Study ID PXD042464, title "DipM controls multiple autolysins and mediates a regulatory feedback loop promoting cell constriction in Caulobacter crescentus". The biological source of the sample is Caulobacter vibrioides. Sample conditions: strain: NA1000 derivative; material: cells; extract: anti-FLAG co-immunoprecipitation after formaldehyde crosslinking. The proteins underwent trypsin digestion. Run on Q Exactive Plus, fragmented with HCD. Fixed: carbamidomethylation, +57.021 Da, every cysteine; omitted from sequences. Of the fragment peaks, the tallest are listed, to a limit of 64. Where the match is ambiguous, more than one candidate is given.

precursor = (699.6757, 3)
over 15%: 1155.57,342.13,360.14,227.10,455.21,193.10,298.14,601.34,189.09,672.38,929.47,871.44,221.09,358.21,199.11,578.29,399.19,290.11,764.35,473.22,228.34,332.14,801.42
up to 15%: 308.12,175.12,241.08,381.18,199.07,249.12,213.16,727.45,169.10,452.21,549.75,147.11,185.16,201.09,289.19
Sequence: (ac)-TDTIAPEATPEGAEAGQAGIR
Est. probability: 90%
Modified residues: acetylation on the N-terminus
Elemental formula: C87H141N25O35
Calculated mass: 2096.0022 Da
Precursor mass error: +1.5 ppm
Explained intensity: 66%
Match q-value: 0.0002
From protein: Protein-export protein SecB (secB, B8GW20)
Protein positions: 2-22
Observed mass: 2096.005 Da
Residues the ladder does not order: T1-T3, A5-T9, P10-E11, G12-A13, G16-I20
Fragment ions: 175.12 (y1 +R), 601.34 (y6), 672.38 (y7 +A), 801.42 (y8 +E), 929.47 (y10 +GA), 1155.57 (y12 +PE), 578.29 (y12 2+), 360.14 (b3 +(ac)-TDT), 473.22 (b4 +I), 241.08 (b2-H2O), 342.13 (b3-H2O), 455.21 (b4-H2O), 332.14 (a3), 169.10 (int AP), 199.11 (int TP), 201.09 (int EA), 227.10 (int PE), 298.14 (int APE), 399.19 (int PEAT)